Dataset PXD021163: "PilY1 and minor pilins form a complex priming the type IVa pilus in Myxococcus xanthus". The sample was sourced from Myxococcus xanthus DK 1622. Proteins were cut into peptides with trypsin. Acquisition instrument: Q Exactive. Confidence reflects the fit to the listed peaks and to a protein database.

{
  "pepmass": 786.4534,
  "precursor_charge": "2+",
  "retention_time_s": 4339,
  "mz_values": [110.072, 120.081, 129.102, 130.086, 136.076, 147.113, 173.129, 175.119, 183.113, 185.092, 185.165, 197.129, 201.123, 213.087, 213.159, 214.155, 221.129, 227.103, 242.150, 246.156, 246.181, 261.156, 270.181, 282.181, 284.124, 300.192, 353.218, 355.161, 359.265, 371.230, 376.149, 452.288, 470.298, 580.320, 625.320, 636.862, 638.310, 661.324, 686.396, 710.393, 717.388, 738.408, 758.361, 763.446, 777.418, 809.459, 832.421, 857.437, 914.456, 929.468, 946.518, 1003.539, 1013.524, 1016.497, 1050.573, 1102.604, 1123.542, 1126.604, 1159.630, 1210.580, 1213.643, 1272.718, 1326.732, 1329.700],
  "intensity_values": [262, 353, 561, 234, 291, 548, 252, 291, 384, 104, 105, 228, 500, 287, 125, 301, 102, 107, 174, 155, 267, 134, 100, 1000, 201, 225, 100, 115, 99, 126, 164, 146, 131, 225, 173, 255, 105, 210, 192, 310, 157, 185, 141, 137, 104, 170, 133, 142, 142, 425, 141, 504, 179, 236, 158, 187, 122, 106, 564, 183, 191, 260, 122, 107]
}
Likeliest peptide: VTVLGVGHVGMYLVK [99%]
Theoretical neutral mass: 1570.8905 Da; Mass error: +1.1 ppm; Explained intensity: 61%; Backbone bonds with an ion: 12 of 14; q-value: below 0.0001; Source protein: Glu/Leu/Phe/Val dehydrogenase family protein (MXAN_1074, Q1DDD9); Taxon: Myxococcus xanthus; Measured neutral mass: 1570.892 Da; Stretches of unproven order: V1-T2, G10-M11
Fragment ions: [(147.113, "y1 +K"), (246.181, "y2 +V"), (359.265, "y3 +L"), (710.393, "y6 +GMY"), (809.459, "y7 +V"), (946.518, "y8 +H"), (1003.539, "y9 +G"), (1102.604, "y10 +V"), (1159.630, "y11 +G"), (580.320, "y11++"), (1272.718, "y12 +L"), (636.862, "y12++"), (686.396, "y13++ +V"), (201.123, "b2 +VT"), (300.192, "b3 +V"), (470.298, "b5 +LG"), (763.446, "b8 +VGH"), (1050.573, "b11 +VGM"), (1213.643, "b12 +Y"), (1326.732, "b13 +L"), (129.102, "y1-H2O"), (130.086, "y1-NH3"), (183.113, "b2-H2O"), (282.181, "b3-H2O"), (452.288, "b5-H2O"), (173.129, "a2"), (185.165, "int. VL-CO"), (213.159, "int. VL"), (270.181, "int. VLG"), (371.230, "int. TVLG"), (110.072, "Imm-H"), (136.076, "Imm-Y")]
Apparently also in the isolation window: LPADEVLPYDEVSPDAAAVTER, 3+, precursor 786.39. Ions: y1 175.119, b6 625.320, y7 717.388, b7 738.408, y8 832.421, y9 929.468, y10 1016.497